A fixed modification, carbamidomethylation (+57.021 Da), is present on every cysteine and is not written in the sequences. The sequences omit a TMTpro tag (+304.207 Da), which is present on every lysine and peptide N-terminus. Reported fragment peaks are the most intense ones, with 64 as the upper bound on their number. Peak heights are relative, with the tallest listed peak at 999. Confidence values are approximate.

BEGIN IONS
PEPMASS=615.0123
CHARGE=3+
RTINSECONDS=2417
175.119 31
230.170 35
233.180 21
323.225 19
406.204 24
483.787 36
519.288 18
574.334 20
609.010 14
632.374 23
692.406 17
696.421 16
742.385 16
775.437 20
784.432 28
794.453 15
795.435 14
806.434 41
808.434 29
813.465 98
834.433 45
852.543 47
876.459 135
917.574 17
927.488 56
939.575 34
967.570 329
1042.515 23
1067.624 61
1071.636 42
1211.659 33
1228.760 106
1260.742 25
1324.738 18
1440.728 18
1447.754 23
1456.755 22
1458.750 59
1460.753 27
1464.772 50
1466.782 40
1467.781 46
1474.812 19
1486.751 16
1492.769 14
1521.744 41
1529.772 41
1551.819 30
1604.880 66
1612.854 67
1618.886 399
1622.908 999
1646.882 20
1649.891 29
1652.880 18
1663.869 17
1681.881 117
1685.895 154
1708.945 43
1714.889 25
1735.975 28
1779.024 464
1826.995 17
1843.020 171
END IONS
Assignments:
  175.119 y1+
  406.204 y4+
  519.288 y5+
  609.010 precursor-H2O+++
  632.374 y6+
  852.543 b2+
  876.459 y8+
  927.488 y9-CH4SO+
  939.575 a3+
  967.570 b3+
  1042.515 y10-CH4SO+
  1211.659 b5+
  1260.742 b6-CH4SO+
  1324.738 b6+
  1843.020 precursor+
Peptide: KDDPM(ox)LLSSGR - almost certain
Modifications: oxidation on M5
Formula: C66[13C]14H137N17[15N]4O25S
Monoisotopic mass: 1842.0166 Da
Matched intensity: 21%
Species: Rattus norvegicus
Residues the ladder does not order: K1-D2, P4-M5, S8-G10

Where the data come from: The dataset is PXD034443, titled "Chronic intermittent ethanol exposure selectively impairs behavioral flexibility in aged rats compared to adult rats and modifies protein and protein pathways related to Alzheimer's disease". The sample was obtained from Rattus norvegicus. The sample: material: hippocampus; time: aged (70 weeks old at start); tmt mix: ethanol gavage and water gavage rats; fraction: 3. The protease used was trypsin. Acquisition was done on Q Exactive HF.